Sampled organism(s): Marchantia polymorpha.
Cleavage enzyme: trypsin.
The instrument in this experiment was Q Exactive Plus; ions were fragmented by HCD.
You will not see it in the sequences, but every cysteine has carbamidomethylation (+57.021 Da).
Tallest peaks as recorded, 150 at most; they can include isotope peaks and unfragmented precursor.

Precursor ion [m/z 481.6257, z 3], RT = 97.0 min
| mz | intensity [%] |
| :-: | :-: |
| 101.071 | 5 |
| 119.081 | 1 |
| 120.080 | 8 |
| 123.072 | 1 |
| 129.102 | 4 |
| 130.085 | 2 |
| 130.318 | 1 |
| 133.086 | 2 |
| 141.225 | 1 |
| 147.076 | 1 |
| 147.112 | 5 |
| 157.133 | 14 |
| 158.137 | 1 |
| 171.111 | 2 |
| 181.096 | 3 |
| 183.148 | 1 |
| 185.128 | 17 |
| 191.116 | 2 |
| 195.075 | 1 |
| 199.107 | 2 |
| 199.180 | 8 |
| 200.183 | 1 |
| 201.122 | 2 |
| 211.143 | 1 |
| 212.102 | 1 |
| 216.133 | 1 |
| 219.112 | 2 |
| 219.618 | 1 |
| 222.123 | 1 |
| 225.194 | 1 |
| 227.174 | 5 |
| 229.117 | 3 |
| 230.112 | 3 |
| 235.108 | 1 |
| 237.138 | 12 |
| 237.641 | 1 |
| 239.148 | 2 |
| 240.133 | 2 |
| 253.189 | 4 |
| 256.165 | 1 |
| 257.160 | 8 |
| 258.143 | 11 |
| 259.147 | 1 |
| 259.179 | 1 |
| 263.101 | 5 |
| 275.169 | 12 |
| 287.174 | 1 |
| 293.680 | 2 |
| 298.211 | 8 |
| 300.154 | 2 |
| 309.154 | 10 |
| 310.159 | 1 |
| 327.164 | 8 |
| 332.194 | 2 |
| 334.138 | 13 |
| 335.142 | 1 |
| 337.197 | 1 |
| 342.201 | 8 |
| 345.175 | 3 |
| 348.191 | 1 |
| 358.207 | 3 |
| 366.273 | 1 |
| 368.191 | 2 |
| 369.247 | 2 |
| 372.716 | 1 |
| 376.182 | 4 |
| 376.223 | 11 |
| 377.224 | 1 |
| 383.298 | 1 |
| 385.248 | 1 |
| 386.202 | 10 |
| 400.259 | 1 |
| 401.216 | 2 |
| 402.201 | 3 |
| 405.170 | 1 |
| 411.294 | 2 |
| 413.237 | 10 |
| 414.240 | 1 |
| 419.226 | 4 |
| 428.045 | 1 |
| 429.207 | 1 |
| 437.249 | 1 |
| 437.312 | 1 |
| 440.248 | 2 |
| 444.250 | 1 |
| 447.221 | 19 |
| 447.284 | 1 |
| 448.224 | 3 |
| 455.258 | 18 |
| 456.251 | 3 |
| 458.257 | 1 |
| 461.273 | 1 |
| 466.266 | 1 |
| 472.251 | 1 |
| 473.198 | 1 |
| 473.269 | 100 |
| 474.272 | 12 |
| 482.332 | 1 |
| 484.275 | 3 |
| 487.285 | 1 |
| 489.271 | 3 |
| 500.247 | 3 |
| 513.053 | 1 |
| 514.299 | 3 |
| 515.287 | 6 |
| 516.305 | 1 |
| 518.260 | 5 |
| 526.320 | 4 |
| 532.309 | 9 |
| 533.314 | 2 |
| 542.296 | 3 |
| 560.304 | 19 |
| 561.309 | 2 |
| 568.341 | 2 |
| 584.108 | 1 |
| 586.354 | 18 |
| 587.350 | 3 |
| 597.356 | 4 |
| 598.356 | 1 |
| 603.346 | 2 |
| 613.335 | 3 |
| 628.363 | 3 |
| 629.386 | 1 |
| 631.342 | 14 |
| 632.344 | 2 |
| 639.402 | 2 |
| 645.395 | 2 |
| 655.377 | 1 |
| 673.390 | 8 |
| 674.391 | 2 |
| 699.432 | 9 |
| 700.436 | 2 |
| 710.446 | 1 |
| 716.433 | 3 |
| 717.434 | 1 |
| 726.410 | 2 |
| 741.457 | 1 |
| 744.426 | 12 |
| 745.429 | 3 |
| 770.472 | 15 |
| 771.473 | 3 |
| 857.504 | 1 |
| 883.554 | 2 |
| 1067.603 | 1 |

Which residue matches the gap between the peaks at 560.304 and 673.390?
For a gap of 113.086, the match is leucine or isoleucine (L/I), with residue mass 113.084.

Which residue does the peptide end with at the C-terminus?
K, lysine.

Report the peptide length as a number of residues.
A total of 13 residues.

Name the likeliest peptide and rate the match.
LAFDLIALIPTQK [99%]

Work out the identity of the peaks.
147.112 y1, 275.169 y2, 473.269 y4, 237.138 y4 2+, 586.354 y5, 293.680 y5 2+, 699.432 y6, 770.472 y7, 883.554 y8, 185.128 b2, 332.194 b3, 447.221 b4, 560.304 b5, 673.390 b6, 744.426 b7, 857.504 b8, 129.102 y1-H2O, 130.085 y1-NH3, 257.160 y2-H2O, 258.143 y2-NH3, 358.207 y3-H2O, 455.258 y4-H2O, 568.341 y5-H2O, 429.207 b4-H2O, 542.296 b5-H2O, 655.377 b6-H2O, 726.410 b7-H2O, 157.133 a2, 419.226 a4, 532.309 a5, 645.395 a6, 716.433 a7, 171.111 PT-CO internal, 181.096 PT-H2O internal, 183.148 IP-CO internal, 191.116 AF-CO internal, 199.107 PT internal, 199.180 LI-CO internal, 201.122 DL-CO internal, 211.143 IP internal, 212.102 TQ-H2O internal, 219.112 AF internal, 227.174 LI internal, 229.117 DL internal, 230.112 TQ internal, 235.108 FD-CO internal, 263.101 FD internal, 298.211 LIA internal, 309.154 PTQ-H2O internal, 327.164 PTQ internal, 334.138 AFD internal, 342.201 DLI internal, 376.182 FDL internal, 411.294 LIAL internal, 413.237 DLIA internal, 440.248 IPTQ internal, 489.271 FDLI internal, 101.071 Q immonium, 120.080 F immonium, 158.137 a2 isotope, 200.183 LI-CO internal isotope, 237.641 y4 2+ isotope, 259.147 y2-NH3 isotope, 310.159 PTQ-H2O internal isotope, 335.142 AFD internal isotope, 414.240 DLIA internal isotope, 448.224 b4 isotope, 474.272 y4 isotope, 533.314 a5 isotope, 561.309 b5 isotope, 674.391 b6 isotope, 700.436 y6 isotope, 717.434 a7 isotope, 745.429 b7 isotope, 771.473 y7 isotope

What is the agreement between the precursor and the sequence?
With a calculated m/z of 481.6254, the error comes to +0.6 ppm.

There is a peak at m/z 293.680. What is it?
m/z 293.680 = y5 2+; the last 5 residues (IPTQK), charge 2+.